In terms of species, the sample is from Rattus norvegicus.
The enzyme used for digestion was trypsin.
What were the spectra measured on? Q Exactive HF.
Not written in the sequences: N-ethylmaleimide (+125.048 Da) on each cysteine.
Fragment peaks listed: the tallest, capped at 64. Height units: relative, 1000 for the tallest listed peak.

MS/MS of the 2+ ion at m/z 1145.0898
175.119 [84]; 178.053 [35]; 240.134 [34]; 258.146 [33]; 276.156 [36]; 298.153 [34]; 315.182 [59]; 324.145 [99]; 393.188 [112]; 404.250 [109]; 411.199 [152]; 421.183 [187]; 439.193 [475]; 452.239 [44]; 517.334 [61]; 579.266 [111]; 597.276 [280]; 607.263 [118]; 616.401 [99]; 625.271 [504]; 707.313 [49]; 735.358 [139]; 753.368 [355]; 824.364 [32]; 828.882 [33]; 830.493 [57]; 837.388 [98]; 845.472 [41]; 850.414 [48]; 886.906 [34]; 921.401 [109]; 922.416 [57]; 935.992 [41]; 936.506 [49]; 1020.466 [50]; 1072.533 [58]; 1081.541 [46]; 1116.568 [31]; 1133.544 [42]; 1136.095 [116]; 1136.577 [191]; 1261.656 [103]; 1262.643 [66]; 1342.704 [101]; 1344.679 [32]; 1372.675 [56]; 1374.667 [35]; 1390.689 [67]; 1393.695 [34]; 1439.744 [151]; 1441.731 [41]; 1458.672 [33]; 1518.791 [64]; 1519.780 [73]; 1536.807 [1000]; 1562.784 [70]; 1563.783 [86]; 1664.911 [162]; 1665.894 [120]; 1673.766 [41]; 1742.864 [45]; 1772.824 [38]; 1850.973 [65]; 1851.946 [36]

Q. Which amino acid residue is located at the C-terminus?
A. Lysine, symbol K.

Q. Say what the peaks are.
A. y2 at 276.156 | y3 at 404.250 | y4 at 517.334 | y5 at 616.401 | y7 at 830.493 | y11 at 1342.704 | y12 at 1439.744 | y13 at 1536.807 | y14 at 1664.911 | y15 at 1850.973 | b4 at 439.193 | b5 at 625.271 | b6 at 753.368 | b7 at 850.414 | b14 at 1673.766 | b14++ at 837.388 | b15 at 1772.824 | y2-H2O at 258.146 | y13-H2O at 1518.791 | y13-NH3 at 1519.780 | b4-H2O at 421.183 | b5-H2O at 607.263 | b6-H2O at 735.358 | b14-NH3++ at 828.882 | a4 at 411.199 | a5 at 597.276 | precursor-H2O++ at 1136.095 | precursor-NH3++ at 1136.577 | int. WK at 315.182 | int. HW at 324.145 | int. HWK at 452.239 | int. PPPWND at 707.313

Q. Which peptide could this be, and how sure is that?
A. ETAHWKPPPWNDVDVLKEK
Confidence: 0.99

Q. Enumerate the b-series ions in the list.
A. b4, b5, b6, b7, b14 and b15.

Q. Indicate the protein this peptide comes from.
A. NADH dehydrogenase [ubiquinone] iron-sulfur protein 2, mitochondrial (Ndufs2, Q641Y2), residues 57 to 75 (other genes whose proteins hold it: 1).

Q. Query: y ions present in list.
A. y2, y3, y4, y5, y7, y11, y12, y13, y14 and y15.

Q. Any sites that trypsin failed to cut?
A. 1, on the C-terminal side of K17.